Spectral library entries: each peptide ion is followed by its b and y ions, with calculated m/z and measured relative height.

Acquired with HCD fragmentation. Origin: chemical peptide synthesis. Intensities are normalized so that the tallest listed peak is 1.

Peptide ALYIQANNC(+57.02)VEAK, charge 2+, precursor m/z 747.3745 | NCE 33
    147.113   0.232 "y1+"
    185.128   0.584 "b2+"
    218.150   0.229 "y2+"
    347.193   0.225 "y3+"
    348.192   1.000 "b3+"
    446.261   0.172 "y4+"
    461.276   0.071 "b4+"
    606.292   0.138 "y5+"
    720.334   0.143 "y6+"
    834.377   0.468 "y7+"
    905.415   0.943 "y8+"
    1033.473   0.778 "y9+"
    1146.557   0.501 "y10+"
    1147.556   0.154 "b10+"
    1309.620   0.188 "y11+"

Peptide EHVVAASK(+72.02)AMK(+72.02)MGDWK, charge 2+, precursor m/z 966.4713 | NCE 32
    147.113   0.117 "y1+"
    267.109   1.000 "b2+"
    333.192   0.259 "y2+"
    366.177   0.755 "b3+"
    448.219   0.088 "y3+"
    465.246   0.214 "b4+"
    483.256   0.011 "b9++"
    505.241   0.122 "y4+"
    607.320   0.114 "b6+"
    636.281   0.252 "y5+"
    694.352   0.059 "b7+"
    734.352   0.043 "y12++"
    800.379   0.027 "b14++"
    833.421   0.024 "y14++"
    836.397   0.207 "y6+"
    893.419   0.021 "b15++"
    1038.475   0.048 "y8+"
    1096.546   0.011 "b10+"
    1238.591   0.088 "y9+"
    1325.623   0.072 "y10+"
    1396.660   0.153 "y11+"
    1467.697   0.078 "y12+"
    1484.724   0.010 "b13+"
    1566.766   0.172 "y13+"
    1599.750   0.008 "b14+"
    1665.834   0.033 "y14+"

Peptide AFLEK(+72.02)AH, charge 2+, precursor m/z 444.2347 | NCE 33
    156.077   1.000 "y1+"
    219.113   0.535 "b2+"
    227.114   0.657 "y2+"
    332.197   0.023 "b3+"
    335.182   0.065 "y5++"
    427.230   0.539 "y3+"
    556.273   0.667 "y4+"
    669.357   0.773 "y5+"
    816.425   0.043 "y6+"

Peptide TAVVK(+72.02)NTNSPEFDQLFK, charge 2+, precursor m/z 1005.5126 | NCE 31
    147.113   0.442 "y1+"
    173.092   0.373 "b2+"
    272.160   1.000 "b3+"
    294.181   0.403 "y2+"
    407.265   0.347 "y3+"
    535.324   0.072 "y4+"
    571.345   0.037 "b5+"
    650.351   0.045 "y5+"
    685.388   0.172 "b6+"
    720.344   0.061 "y12++"
    738.354   0.084 "b13++"
    786.436   0.008 "b7+"
    802.384   0.094 "b14++"
    869.936   0.023 "y14++"
    900.479   0.137 "b8+"
    926.462   0.010 "y7+"
    987.511   0.261 "b9+"
    1023.515   0.260 "y8+"
    1110.547   0.281 "y9+"
    1224.589   0.130 "y10+"
    1325.637   0.286 "y11+"
    1439.680   0.217 "y12+"
    1639.796   0.044 "y13+"

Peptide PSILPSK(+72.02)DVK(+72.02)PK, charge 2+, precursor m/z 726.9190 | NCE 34
    147.113   0.079 "y1+"
    185.092   0.405 "b2+"
    244.166   0.229 "y2+"
    298.176   0.714 "b3+"
    411.260   0.105 "b4+"
    444.282   0.174 "y3+"
    521.793   0.130 "y8++"
    543.350   0.120 "y4+"
    578.335   0.038 "y9++"
    605.340   0.014 "b10++"
    658.377   0.062 "y5+"
    858.493   0.032 "y6+"
    945.525   0.075 "y7+"
    1009.556   0.021 "b9+"
    1042.578   1.000 "y8+"
    1155.662   0.160 "y9+"
    1268.746   0.034 "y10+"
    1355.778   0.046 "y11+"

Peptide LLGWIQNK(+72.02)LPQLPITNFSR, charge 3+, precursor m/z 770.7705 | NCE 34
    175.119   0.055 "y1+"
    227.175   0.065 "b2+"
    284.197   0.037 "b3+"
    369.201   0.014 "y6++"
    409.219   0.028 "y3+"
    417.727   0.102 "y7++"
    470.276   0.059 "b4+"
    474.269   0.016 "y8++"
    513.293   0.054 "b8++"
    523.262   0.048 "y4+"
    583.360   0.039 "b5+"
    586.825   0.028 "y10++"
    624.310   0.179 "y5+"
    711.419   0.024 "b6+"
    737.394   0.080 "y6+"
    825.462   0.012 "b7+"
    834.447   1.000 "y7+"
    947.531   0.172 "y8+"
    1025.578   0.102 "b8+"
    1075.589   0.049 "y9+"
    1138.662   0.075 "b9+"
    1172.642   0.421 "y10+"
    1285.726   0.018 "y11+"

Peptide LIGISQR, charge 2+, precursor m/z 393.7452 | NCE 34
    175.119   0.230 "y1+"
    227.175   0.052 "b2+"
    284.197   0.028 "b3+"
    303.178   0.014 "y2+"
    390.210   0.098 "y3+"
    503.294   0.052 "y4+"
    560.315   1.000 "y5+"
    673.399   0.203 "y6+"

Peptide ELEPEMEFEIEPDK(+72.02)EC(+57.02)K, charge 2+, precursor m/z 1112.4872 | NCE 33
    147.113   0.816 "y1+"
    243.134   0.659 "b2+"
    751.329   0.561 "y5+"
    959.419   1.000 "b15++"

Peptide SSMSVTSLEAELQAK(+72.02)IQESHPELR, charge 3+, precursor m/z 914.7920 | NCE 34
    175.071   0.166 "b2+"
    175.119   0.183 "y1+"
    288.203   0.226 "y2+"
    306.112   0.105 "b3+"
    393.144   0.171 "b4+"
    417.246   0.041 "y3+"
    492.212   0.030 "b5+"
    514.298   1.000 "y4+"
    593.260   0.032 "b6+"
    651.357   0.240 "y5+"
    654.849   0.030 "y10++"
    690.367   0.051 "y11++"
    738.389   0.303 "y6+"
    754.397   0.058 "y12++"
    810.939   0.090 "y13++"
    867.432   0.245 "y7+"
    874.443   0.014 "b16++"
    875.460   0.070 "y14++"
    910.979   0.067 "y15++"
    975.500   0.101 "y16++"
    995.490   0.671 "y8+"
    1032.042   0.040 "y17++"
    1075.558   0.094 "y18++"
    1108.575   0.575 "y9+"
    1126.082   0.134 "y19++"
    1175.616   0.030 "y20++"
    1219.132   0.053 "y21++"
    1308.691   0.452 "y10+"
    1379.728   0.551 "y11+"
    1507.786   0.327 "y12+"
    1620.870   0.185 "y13+"
    1749.913   0.067 "y14+"
    1820.950   0.058 "y15+"
    1949.993   0.023 "y16+"

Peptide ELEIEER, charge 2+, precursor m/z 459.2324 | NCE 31
    175.119   0.349 "y1+"
    243.134   0.236 "b2+"
    273.648   0.056 "y4++"
    304.162   0.554 "y2+"
    338.169   0.002 "y5++"
    372.177   0.050 "b3+"
    394.711   0.013 "y6++"
    433.204   1.000 "y3+"
    485.261   0.001 "b4+"
    546.288   0.810 "y4+"
    675.331   0.947 "y5+"
    788.415   0.052 "y6+"

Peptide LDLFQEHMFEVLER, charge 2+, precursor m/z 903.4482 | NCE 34
    175.119   0.559 "y1+"
    229.118   0.497 "b2+"
    304.162   0.100 "y2+"
    342.202   0.523 "b3+"
    417.246   0.124 "y3+"
    489.271   0.064 "b4+"
    516.314   0.250 "y4+"
    530.766   0.093 "y8++"
    595.287   0.067 "y9++"
    617.329   0.035 "b5+"
    645.357   0.192 "y5+"
    659.316   0.083 "y10++"
    732.851   0.259 "y11++"
    746.372   0.063 "b6+"
    789.393   0.178 "y12++"
    792.425   0.529 "y6+"
    883.431   0.094 "b7+"
    923.466   0.803 "y7+"
    1014.471   0.100 "b8+"
    1060.524   1.000 "y8+"
    1161.540   0.056 "b9+"
    1189.567   0.785 "y9+"
    1290.582   0.127 "b10+"
    1317.626   0.516 "y10+"
    1389.651   0.062 "b11+"
    1464.694   0.243 "y11+"

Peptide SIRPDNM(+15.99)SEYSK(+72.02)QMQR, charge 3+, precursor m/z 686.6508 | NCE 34
    175.119   1.000 "y1+"
    201.123   0.338 "b2+"
    357.224   0.093 "b3+"
    434.218   0.144 "y3+"
    569.304   0.147 "b5+"
    683.347   0.245 "b6+"
    830.383   0.127 "b7+"
    849.425   0.162 "y6+"
    1012.488   0.221 "y7+"
    1046.457   0.122 "b9+"

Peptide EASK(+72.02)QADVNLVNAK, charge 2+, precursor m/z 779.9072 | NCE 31
    147.113   0.226 "y1+"
    201.087   0.211 "b2+"
    218.150   0.344 "y2+"
    332.193   1.000 "y3+"
    401.682   0.014 "b7++"
    431.261   0.582 "y4+"
    488.235   0.093 "b4+"
    536.293   0.026 "y10++"
    544.345   0.191 "y5+"
    564.780   0.006 "b10++"
    614.314   0.022 "b11++"
    616.294   0.088 "b5+"
    636.351   0.114 "y11++"
    658.388   0.441 "y6+"
    679.867   0.009 "y12++"
    687.331   0.020 "b6+"
    715.386   0.009 "y13++"
    757.457   0.302 "y7+"
    872.484   0.496 "y8+"
    901.426   0.032 "b8+"
    943.521   0.965 "y9+"
    1015.469   0.014 "b9+"
    1071.579   0.379 "y10+"
    1128.553   0.012 "b10+"
    1271.695   0.022 "y11+"
    1358.727   0.016 "y12+"